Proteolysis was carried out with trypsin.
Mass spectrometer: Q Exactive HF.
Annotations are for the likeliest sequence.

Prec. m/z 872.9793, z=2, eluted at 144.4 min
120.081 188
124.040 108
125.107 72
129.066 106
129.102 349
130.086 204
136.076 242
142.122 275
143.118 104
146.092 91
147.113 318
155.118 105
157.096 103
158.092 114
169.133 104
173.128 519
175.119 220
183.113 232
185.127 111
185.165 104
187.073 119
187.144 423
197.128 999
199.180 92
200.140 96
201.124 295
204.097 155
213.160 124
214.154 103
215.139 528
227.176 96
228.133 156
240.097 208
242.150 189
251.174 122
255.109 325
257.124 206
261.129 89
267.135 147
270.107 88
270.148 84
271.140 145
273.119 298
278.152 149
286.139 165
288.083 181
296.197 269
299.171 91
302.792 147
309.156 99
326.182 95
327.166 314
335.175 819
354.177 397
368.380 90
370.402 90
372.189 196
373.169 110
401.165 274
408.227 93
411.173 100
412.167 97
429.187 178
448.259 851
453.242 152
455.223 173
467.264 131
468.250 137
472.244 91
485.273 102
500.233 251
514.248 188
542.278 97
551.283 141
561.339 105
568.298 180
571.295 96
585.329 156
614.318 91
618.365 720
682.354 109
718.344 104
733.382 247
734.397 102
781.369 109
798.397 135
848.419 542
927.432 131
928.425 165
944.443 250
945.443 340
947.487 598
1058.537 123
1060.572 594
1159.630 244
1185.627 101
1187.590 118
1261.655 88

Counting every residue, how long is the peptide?
The peptide is 17 residues long.

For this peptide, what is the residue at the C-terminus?
Lysine, written K.

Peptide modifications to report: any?
No, none to report.

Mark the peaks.
mz,ion
147.11,y1 +K
278.15,y2 +M
335.18,y3 +G
448.26,y4 +I
561.34,y5 +L
618.37,y6 +G
848.42,y8 +DD
947.49,y9 +V
1060.57,y10 +L
1159.63,y11 +V
215.14,b2 +LT
485.27,b5 +VGN
129.10,y1-H2O
130.09,y1-NH3
261.13,y2-NH3
197.13,b2-H2O
296.20,b3-H2O
467.26,b5-H2O
468.25,b5-NH3
187.14,a2
157.10,int VG
173.13,int TV-CO
183.11,int TV-H2O
185.17,int VL-CO
199.18,int LI-CO
201.12,int TV
213.16,int VL
227.18,int LI
255.11,int GNT-H2O
271.14,int VGN
273.12,int GNT
286.14,int DGL
288.08,int DDG
372.19,int TVGN
401.17,int DDGL

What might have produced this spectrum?
LTVGNTVLVDDGLIGMK (high)

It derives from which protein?
Pyruvate kinase (pykF, B4EWN5, Proteus mirabilis), residues 117 to 133.